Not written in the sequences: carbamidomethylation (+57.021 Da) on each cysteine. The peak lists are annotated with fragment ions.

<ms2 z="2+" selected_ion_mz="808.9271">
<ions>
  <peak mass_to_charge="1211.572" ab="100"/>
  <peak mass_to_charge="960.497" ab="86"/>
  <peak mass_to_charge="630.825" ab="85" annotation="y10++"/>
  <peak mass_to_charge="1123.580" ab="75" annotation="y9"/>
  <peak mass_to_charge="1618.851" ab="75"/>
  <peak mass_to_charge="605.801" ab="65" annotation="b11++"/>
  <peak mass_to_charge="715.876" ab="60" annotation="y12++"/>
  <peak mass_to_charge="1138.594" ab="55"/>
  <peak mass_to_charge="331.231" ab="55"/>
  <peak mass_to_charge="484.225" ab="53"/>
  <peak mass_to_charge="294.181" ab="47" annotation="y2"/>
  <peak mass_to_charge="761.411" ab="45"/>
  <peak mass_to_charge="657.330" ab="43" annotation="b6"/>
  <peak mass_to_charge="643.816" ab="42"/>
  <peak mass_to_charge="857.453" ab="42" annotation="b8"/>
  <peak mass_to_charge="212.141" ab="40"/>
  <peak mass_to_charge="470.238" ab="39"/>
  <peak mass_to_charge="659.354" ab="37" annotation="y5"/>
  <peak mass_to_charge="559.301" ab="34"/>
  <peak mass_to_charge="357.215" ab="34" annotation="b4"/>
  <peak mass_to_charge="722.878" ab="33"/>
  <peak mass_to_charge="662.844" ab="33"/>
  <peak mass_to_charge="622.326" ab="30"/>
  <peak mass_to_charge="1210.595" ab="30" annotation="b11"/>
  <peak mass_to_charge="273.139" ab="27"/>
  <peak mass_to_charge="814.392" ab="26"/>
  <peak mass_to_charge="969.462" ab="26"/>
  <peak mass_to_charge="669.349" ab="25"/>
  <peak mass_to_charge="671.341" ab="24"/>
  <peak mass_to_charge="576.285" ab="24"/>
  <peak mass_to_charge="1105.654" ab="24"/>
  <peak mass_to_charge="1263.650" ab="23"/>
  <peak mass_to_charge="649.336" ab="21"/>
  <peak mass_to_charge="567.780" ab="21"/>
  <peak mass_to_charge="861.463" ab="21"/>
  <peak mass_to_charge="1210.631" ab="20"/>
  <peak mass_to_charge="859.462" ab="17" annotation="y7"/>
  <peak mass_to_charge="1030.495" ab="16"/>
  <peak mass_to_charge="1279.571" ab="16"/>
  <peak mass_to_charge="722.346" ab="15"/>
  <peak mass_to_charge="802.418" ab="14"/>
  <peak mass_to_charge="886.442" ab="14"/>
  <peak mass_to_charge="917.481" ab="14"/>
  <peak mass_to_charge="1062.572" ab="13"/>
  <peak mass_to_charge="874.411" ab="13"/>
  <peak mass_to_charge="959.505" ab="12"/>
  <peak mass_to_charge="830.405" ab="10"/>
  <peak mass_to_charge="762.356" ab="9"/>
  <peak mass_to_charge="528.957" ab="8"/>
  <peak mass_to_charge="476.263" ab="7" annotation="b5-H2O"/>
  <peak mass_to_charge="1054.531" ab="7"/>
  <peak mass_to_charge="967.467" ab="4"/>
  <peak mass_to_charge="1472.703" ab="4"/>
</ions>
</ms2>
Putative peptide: SVGIHYTVTHDLFK
Match probability: 99%
Molecular formula: C75H113N19O21
Precursor mass error: +2.4 ppm
Explained intensity: 32%
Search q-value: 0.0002
Protein match: A disintegrin and metallopeptidase domain 4 (Adam4, Q8CGQ2)
Residues: 214-227
Species: Mus musculus
Order not shown by the fragments: S1-V2, G3-I4, H10-D11, F13-K14

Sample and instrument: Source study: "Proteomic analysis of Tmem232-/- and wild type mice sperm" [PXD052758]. Biological source: Mus musculus. The sample: material: sperm from caudal epididymis; time: 8 weeks old; multiplexed genotypes: Tmem232 knockout and wild type. Protease used: trypsin. Spectra were acquired on timsTOF Pro. Fragment m/z values are singly charged equivalents where a charge could be assigned, and as recorded otherwise.